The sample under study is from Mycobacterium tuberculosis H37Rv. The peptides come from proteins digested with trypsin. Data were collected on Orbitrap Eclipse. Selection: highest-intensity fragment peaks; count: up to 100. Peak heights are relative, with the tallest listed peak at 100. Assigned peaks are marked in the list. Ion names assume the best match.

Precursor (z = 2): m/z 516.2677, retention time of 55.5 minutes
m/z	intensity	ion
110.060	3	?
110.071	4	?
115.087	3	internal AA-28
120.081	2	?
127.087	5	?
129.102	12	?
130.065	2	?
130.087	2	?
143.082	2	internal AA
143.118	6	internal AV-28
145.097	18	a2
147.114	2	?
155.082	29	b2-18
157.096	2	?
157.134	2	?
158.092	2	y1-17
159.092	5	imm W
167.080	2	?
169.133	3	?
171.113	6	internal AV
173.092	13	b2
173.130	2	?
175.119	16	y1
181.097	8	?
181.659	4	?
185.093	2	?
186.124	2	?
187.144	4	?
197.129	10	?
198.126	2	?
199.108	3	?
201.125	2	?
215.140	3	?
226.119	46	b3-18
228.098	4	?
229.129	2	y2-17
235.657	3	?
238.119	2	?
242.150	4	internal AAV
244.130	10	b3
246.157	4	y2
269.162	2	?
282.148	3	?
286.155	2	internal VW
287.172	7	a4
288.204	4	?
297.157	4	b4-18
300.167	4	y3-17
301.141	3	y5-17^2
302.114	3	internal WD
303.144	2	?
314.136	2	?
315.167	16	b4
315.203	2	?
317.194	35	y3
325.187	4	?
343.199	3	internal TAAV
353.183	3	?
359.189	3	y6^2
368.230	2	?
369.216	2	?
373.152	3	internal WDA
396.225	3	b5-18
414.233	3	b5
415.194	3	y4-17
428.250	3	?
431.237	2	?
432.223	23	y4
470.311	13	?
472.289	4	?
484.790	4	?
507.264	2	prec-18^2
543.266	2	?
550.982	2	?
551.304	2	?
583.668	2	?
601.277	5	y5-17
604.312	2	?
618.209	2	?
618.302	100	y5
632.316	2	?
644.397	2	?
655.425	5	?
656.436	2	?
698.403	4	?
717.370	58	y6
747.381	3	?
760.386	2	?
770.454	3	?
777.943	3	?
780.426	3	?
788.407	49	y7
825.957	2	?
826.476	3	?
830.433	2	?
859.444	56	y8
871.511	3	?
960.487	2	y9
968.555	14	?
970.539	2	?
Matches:
  ATAAVWDAAR - 99%
Mass error: +1.2 ppm
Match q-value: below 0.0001
Protein: Probable acyl-CoA dehydrogenase FadE6 (fadE6, P95228)
Position in protein: 267-276
Taxon: Mycobacterium tuberculosis
Neutral mass: 1030.521 Da
Order not shown by the fragments: none